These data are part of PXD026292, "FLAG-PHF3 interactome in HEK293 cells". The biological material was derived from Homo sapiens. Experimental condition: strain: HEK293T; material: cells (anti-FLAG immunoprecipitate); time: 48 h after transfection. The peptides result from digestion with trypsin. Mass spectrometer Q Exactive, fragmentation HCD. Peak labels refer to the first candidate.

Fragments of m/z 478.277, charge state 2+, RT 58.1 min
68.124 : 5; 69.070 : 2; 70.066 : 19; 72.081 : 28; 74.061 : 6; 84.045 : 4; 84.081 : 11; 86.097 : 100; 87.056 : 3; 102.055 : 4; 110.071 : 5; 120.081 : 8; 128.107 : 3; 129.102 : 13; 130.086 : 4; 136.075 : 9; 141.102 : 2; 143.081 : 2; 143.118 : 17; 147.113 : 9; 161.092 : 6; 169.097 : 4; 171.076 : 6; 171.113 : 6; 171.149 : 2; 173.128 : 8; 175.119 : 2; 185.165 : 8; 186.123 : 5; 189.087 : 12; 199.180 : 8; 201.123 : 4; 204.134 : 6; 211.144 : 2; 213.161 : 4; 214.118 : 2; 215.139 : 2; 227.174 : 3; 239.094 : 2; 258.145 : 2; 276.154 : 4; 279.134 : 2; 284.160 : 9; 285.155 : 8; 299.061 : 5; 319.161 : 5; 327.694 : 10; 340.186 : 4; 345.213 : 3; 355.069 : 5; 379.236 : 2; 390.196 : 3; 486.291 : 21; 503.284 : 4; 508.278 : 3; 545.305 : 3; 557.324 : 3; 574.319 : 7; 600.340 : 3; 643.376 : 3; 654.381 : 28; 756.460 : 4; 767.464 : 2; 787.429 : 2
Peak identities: 147.113 = y1; 276.154 = y2; 486.291 = y4; 557.324 = y5; 654.381 = y6; 327.694 = y6²⁺; 767.464 = y7; 189.087 = b2; 129.102 = y1-H2O; 130.086 = y1-NH3; 258.145 = y2-H2O; 171.076 = b2-H2O; 284.160 = b3-H2O; 74.061 = a1; 161.092 = a2; 141.102 = int. PA-CO; 169.097 = int. PA; 173.128 = int. SI-CO; 201.123 = int. SI; 211.144 = int. IP; 340.186 = int. PLE; 379.236 = int. IPAP; 508.278 = int. PAPLE; 70.066 = imm. P; 84.045 = imm. E-H2O; 84.081 = imm. K-NH3; 86.097 = imm. L/I; 102.055 = imm. E
Sequences that fit: {"TSIPAPLEK": "99%"}
Molecular formula: C43H74N10O14; Monoisotopic mass: 954.5386 Da; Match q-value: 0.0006; Organism: Homo sapiens; Order taken from the database: T1-S2, P6-L7